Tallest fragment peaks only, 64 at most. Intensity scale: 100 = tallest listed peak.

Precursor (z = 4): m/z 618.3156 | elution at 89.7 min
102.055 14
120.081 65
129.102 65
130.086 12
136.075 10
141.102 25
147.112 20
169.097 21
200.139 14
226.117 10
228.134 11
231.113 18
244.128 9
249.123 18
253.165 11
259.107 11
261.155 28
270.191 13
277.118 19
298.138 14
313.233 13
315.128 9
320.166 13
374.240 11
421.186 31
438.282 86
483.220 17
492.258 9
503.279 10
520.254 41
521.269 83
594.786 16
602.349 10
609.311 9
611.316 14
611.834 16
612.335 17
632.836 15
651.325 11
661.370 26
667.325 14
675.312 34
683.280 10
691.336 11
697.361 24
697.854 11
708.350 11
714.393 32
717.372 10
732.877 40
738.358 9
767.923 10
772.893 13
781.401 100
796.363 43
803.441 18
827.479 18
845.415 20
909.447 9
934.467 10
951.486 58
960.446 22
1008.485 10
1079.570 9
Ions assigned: 102.055 E immonium, 120.081 F immonium, 129.102 y1-18, 130.086 y1-17, 141.102 PA-28 internal, 147.112 y1, 169.097 PA internal, 200.139 AK internal, 228.134 IN internal, 244.128 y2-17, 249.123 FE-28 internal, 253.165 b2-17, 259.107 FE-18 internal, 261.155 y2, 270.191 b2, 277.118 FE internal, 298.138 PAE internal, 315.128 AEN internal, 374.240 y3, 421.186 b3, 483.220 PAENA internal, 492.258 a4, 503.279 y4, 520.254 b4, 521.269 y14(3+), 594.786 b10-18(2+), 602.349 y5, 611.316 PAENAK internal, 632.836 y11(2+), 667.325 b5, 691.336 PHDVEI internal, 697.361 y12(2+), 717.372 y6, 732.877 y13(2+), 772.893 y14-17(2+), 781.401 y14(2+), 796.363 b6, 909.447 b7, 934.467 y8-17, 951.486 y8, 1079.570 y9
Proposed sequence: LRC[+47.9847]VFELPAENAKPHDVEINK
Probability: 90%
Theoretical neutral mass: 2469.2322 Da
Precursor error: +0.4 ppm
Cleavages seen: 17 of 20
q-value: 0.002
From protein: Vesicle-associated membrane protein-associated protein B (Vapb, Q9QY76)
Protein positions: 119-139
Observed mass: 2469.233 Da
Order not shown by the fragments: L1-R2, N11-A12, P14-H15

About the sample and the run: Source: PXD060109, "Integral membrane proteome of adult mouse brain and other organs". Sampled organism(s): Mus musculus. Recorded for this sample: genotype: wild type; material: skeletal muscle; extract: integral membrane fraction (carbonate-extracted); time: adult. The enzyme used for digestion was trypsin.